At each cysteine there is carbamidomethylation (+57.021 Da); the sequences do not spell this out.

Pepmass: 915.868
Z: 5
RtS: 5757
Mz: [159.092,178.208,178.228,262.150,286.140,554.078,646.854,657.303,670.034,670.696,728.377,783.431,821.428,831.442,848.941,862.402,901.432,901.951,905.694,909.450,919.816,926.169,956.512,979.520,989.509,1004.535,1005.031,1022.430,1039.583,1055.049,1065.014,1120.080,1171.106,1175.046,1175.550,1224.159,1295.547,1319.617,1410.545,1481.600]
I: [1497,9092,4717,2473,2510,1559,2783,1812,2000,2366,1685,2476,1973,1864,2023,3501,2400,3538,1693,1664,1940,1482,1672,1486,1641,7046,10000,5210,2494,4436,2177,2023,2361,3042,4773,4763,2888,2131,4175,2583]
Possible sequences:
#1 KNPFHLELALEYWCPTEPLQTPTIMGSYLGVAHQRPPQR | 0.90
Modified residues: only the fixed ones
Elemental formula: C208H316N56O57S2
Calculated mass: 4574.2991 Da
Explained intensity: 38%
Bonds covered: 10 of 38
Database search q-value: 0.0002
Source protein: Nuclear pore complex protein Nup205 (NUP205, Q92621)
Measured neutral mass: 4574.304 Da
Peaks accounted for: immonium W = 159.092, b11++ = 646.854, y18+++ = 670.034, b12++ = 728.377, y14++ = 783.431, b13++ = 821.428, y15++ = 848.941, b14++ = 901.432, b8 = 979.520, y18++ = 1004.535, y18++ M+1 = 1005.031, y19++ = 1055.049, b17++ = 1065.014, y22++ = 1224.159

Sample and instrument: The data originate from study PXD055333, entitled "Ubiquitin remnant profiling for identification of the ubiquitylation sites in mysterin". The sample derives from Homo sapiens. Conditions of this sample: strain: HEK293T; material: cells; genotype: mysterin RING finger and RZ finger mutant (H4014N/H4509A) overexpression; extract: K-ε-GG ubiquitin remnant peptide enrichment. Digestion was done with trypsin. Fragment spectra were generated by HCD and measured on Orbitrap Fusion Lumos.